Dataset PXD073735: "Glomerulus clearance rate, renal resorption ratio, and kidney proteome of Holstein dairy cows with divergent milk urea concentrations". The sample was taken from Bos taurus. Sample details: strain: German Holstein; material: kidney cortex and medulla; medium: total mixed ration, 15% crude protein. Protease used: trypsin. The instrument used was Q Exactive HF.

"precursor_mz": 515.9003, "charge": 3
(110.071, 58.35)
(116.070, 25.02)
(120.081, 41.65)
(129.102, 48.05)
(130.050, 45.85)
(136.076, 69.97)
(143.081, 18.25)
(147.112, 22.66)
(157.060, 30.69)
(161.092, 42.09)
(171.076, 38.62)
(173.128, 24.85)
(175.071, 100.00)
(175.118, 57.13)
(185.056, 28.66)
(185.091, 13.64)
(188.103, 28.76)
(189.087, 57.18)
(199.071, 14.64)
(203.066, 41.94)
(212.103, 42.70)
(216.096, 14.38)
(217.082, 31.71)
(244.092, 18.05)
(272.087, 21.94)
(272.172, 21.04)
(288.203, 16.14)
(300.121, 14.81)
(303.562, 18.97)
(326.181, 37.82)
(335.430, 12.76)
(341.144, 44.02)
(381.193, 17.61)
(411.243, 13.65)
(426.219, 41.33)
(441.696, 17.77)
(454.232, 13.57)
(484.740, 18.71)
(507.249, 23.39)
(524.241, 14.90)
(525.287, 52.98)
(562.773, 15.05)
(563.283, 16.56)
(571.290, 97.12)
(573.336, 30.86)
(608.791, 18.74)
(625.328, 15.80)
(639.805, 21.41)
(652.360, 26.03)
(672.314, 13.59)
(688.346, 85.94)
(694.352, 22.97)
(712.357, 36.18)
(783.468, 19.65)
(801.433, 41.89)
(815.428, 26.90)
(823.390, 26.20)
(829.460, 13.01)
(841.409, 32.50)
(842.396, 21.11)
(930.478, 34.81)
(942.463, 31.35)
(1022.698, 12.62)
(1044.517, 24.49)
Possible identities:
1. DSSDPNELYVNHR | 99%
Bond coverage: 9 of 12
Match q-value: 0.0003
Measured neutral mass: 1544.679 Da
Residues whose order the peaks leave open: D1-S2, S3-D4, N11-H12
Ions assigned: 175.118 (y1), 426.219 (y3), 525.287 (y4), 688.346 (y5), 801.433 (y6), 930.478 (y7), 1044.517 (y8), 571.290 (y9^2), 672.314 (y11^2), 203.066 (b2), 562.773 (y9-NH3^2), 185.056 (b2-H2O), 272.087 (b3-H2O), 175.071 (a2), 341.144 (internal PNE), 110.071 (immonium H), 136.076 (immonium Y)